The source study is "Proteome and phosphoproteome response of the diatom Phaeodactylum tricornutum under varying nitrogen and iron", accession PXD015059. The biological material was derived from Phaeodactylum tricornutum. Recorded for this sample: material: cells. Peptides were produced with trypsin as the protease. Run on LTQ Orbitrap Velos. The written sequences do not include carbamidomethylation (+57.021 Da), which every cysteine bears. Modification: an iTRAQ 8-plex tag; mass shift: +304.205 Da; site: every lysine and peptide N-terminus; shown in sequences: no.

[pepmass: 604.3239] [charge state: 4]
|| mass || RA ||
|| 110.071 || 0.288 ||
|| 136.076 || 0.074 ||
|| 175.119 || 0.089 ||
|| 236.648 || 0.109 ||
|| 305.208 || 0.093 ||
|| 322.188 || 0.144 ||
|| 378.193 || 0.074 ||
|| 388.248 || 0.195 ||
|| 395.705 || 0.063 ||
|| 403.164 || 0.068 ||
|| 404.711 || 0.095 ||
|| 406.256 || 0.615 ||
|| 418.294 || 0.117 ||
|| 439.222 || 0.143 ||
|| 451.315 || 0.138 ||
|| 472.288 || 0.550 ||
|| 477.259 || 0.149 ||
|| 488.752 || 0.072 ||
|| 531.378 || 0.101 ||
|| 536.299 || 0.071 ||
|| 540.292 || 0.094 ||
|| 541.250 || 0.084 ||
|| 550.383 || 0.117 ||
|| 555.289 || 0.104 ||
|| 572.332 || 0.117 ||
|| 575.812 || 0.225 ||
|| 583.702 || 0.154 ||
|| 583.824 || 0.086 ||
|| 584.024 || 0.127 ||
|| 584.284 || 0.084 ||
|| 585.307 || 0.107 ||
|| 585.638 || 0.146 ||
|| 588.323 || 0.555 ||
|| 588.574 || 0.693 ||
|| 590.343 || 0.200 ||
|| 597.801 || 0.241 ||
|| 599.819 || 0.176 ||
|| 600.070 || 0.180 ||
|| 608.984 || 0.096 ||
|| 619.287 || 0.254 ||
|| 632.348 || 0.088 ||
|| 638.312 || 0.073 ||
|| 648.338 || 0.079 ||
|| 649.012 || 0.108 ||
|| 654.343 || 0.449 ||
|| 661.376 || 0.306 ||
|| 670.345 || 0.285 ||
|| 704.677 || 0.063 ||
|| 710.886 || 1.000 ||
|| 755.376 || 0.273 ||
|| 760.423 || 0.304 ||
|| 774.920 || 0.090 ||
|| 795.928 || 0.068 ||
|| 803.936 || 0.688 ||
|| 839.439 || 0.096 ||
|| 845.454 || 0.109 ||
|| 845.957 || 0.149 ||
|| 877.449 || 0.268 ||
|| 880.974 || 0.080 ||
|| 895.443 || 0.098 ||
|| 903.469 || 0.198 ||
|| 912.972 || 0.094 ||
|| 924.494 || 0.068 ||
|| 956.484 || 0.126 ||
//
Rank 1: TPSAM(ox)SVLLGRDEQHPTVR (0.99)
Elemental formula: C95[13C]7H172N31[15N]O33S
Matched intensity: 72%
Bonds covered: 14 of 18
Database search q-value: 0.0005
Source protein: Uncharacterized protein (PTTT1_LOCUS34324, A0A8J9T9V5)
Location: 94-112
Species: Phaeodactylum tricornutum
Observed mass: 2413.266 Da
Order taken from the database: G10-D12, P16-V18
Fragment ions: 710.886 = y12 2+ | 588.574 = prec-CH4SO 4+ 13C | 803.936 = y14 2+ | 406.256 = b1 | 588.323 = prec-CH4SO 4+ | 472.288 = y4 | 654.343 = y11 2+ | 661.376 = b4 | 760.423 = y13 2+ | 110.071 = H immonium | 670.345 = y18 3+ | 877.449 = y15 2+ | 597.801 = y10 2+ | 590.343 = b3 | 903.469 = b14 2+ | 600.070 = prec-NH3 4+ | 599.819 = prec-H2O 4+ | 845.957 = y15-CH4SO 2+ 13C | 585.638 = y15 3+ 13C | 956.484 = y17 2+ | 572.332 = b3-H2O | 845.454 = y15-CH4SO 2+ | 236.648 = y4 2+ | 585.307 = y15 3+ | 895.443 = b6 | 608.984 = y16 3+ | 839.439 = b13 2+ | 912.972 = y16 2+ | 774.920 = b12 2+ | 175.119 = y1 | 880.974 = y16-CH4SO 2+ | 648.338 = b15 3+ | 536.299 = y14 3+ | 924.494 = y17-CH4SO 2+ | 403.164 = PSAM(ox) internal